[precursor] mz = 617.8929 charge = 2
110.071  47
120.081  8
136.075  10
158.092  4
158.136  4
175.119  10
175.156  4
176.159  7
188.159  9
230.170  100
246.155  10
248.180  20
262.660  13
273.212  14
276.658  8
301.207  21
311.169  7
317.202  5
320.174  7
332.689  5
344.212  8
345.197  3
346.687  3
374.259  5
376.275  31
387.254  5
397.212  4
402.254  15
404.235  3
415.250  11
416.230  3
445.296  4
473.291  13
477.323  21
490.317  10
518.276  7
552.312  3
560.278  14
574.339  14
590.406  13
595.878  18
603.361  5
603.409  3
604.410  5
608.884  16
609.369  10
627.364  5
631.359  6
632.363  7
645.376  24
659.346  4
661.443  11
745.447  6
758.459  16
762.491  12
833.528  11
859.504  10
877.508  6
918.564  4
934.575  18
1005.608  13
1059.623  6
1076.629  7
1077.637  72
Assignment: [TMT6plex]-ATATALTK[TMT6plex]
Certainty: 99%
Runners-up: nothing close
Elemental formula: C49[13C]8H101N11[15N]2O16; Monoisotopic mass: 1233.7698 Da; Precursor mass error: +1.1 ppm; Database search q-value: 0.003; Protein: Putative cAMP-dependent protein kinase regulatory subunit (pkar, Q8T323); Organism: Plasmodium falciparum; Neutral mass: 1233.771 Da; Specificity: one end was not made by the enzyme; Order taken from the database: none
Fragment assignments: y1 = 376.275, y2 = 477.323, y3 = 590.406, y4 = 661.443, y5 = 762.491, y6 = 833.528, y7 = 934.575, b1 = 301.207, b2 = 402.254, b3 = 473.291, b4 = 574.339, b5 = 645.376, b6 = 758.459, b7 = 859.504, b5-H2O = 627.364, a1 = 273.212, a2 = 374.259, a3 = 445.296, prec-H2O^2 = 608.884, intact tag = 230.170

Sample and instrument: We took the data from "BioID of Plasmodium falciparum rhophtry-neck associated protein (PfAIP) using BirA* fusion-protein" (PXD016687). The sample was prepared from Plasmodium falciparum. Conditions of this sample: material: schizont-infected erythrocytes; genotype: PfAIP-2xFKBP-GFP with mCherry-FRB-BirA* ligase; extract: streptavidin enrichment of biotinylated proteins; method: TMT labelling, nanoLC-MS/MS Q Exactive Plus, positive DDA; mixed samples: rapalog-treated and untreated. Digest: trypsin.